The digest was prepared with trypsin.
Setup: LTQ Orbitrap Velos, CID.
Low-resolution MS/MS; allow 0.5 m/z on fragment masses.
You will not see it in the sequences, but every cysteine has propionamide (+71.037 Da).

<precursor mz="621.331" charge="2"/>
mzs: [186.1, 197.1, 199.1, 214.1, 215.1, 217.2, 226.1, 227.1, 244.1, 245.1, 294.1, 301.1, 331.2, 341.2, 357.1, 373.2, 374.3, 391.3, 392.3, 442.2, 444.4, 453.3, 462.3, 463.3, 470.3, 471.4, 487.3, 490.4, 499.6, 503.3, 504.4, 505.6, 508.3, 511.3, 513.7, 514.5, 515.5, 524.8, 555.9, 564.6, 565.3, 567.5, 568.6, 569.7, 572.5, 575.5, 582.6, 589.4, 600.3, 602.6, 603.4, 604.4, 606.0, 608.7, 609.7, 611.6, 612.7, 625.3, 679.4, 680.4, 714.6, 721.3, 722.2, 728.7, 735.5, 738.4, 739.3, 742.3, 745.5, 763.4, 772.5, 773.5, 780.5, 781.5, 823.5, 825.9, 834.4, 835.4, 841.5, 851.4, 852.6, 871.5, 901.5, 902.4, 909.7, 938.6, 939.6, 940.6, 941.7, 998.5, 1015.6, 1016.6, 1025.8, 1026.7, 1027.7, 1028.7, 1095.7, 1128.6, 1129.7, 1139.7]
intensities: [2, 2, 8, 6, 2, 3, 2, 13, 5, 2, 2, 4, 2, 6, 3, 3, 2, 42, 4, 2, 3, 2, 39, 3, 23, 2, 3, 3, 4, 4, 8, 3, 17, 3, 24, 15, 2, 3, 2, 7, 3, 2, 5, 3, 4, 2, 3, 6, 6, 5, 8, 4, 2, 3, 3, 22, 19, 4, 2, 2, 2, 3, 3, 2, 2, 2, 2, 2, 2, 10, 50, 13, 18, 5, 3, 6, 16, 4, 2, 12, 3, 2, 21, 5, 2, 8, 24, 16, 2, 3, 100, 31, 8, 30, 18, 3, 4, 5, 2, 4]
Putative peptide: ILNEFYAPFK
Est. probability: 99%
Formula: C62H88N12O15
Calculated mass: 1240.6492 Da
Matched intensity: 57%
Cleavages seen: 9 of 9
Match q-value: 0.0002
Observed mass: 1240.647 Da
Labelled peaks: 1015.6 y8, 772.5 y6, 391.3 y3, 462.3 y4, 1016.6 y8 iso1, 470.3 b4, 901.5 y7, 780.5 b6, 508.3 y8++, 834.4 b7-NH3, 227.1 b2, 773.5 y6 iso1, 851.4 b7, 763.4 b6-NH3, 199.1 a2, 600.3 b5-NH3, 341.2 b3, 1128.6 y9, 781.5 b6 iso1, 902.4 y7 iso1, 392.3 y3 iso1, 835.4 b7-NH3 iso1, 625.3 y5, 1095.7 b9, 852.6 b7 iso1, 998.5 y8-NH3, 444.4 y4-H2O, 463.3 y4 iso1, 373.2 y3-H2O, 1129.7 y9 iso1, 453.3 b4-NH3, 294.1 y2, 471.4 b4 iso1